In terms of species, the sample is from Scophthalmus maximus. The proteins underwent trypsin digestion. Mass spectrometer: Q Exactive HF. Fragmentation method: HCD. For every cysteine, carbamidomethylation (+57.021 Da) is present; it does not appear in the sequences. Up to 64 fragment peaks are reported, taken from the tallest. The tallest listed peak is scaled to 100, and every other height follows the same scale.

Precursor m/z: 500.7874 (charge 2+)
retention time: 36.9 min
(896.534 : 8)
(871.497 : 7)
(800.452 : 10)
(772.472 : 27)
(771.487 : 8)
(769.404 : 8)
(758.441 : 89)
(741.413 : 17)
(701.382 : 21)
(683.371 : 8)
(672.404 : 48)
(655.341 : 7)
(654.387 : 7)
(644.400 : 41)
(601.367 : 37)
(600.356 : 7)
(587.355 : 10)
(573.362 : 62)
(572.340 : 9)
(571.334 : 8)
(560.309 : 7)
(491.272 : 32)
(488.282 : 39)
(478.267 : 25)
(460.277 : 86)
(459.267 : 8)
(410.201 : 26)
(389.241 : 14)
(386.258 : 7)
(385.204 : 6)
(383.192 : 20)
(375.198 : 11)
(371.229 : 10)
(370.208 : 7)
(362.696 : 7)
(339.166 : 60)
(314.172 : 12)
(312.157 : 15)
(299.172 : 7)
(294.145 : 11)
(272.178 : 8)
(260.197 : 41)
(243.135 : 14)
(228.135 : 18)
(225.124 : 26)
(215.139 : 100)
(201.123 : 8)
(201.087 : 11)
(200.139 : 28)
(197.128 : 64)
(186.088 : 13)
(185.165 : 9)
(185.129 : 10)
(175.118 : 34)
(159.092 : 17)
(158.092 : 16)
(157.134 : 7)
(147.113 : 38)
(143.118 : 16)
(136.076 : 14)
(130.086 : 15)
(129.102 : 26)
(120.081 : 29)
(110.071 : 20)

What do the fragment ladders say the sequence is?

Charge 2+ and m/z 500.7874 put the neutral mass of the precursor at 999.560 Da.

y ions read from the C-terminal end; the starting point is water plus a proton (19.018):
y1 147.113: +128.095 = K
y2 260.197: +113.084 = L/I
y3 389.241: +129.044 = E
y4 460.277: +71.036 = A
y5 573.362: +113.085 = L/I
y6 644.400: +71.038 = A
y7 758.441: +114.041 = N
Remainder from the last y ion to MH+: 242.13 = a gap that could be E + L/I, or K + N

These steps get as far as [242.13]NALAELK, leaving the gaps open. Any L could be I.

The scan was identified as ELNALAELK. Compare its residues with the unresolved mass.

EL weighs 242.127, for the gap of 242.13.
The peptide's calculated mass is 999.560 Da.

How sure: very strong, 99%
Assignments: {"y1-18": 129.102, "y1-17": 130.086, "y1": 147.113, "internal AL-28": 157.134, "internal NA-28": 158.092, "internal AL": 185.129, "internal NA": 186.088, "internal LN-28": 200.139, "internal AE": 201.087, "a2": 215.139, "b2-18": 225.124, "internal LN": 228.135, "b2": 243.135, "y2": 260.197, "internal LNA": 299.172, "internal LAE": 314.172, "b3-18": 339.166, "internal NALA": 370.208, "y3-18": 371.229, "y3": 389.241, "b4-18": 410.201, "y4": 460.277, "y5": 573.362, "y6": 644.400, "y7-17": 741.413, "y7": 758.441}
Likely co-fragmented peptide: ESLAILAER (2+), giving y1 175.118, y3 375.198, y4 488.282, y5 601.367, y6 672.404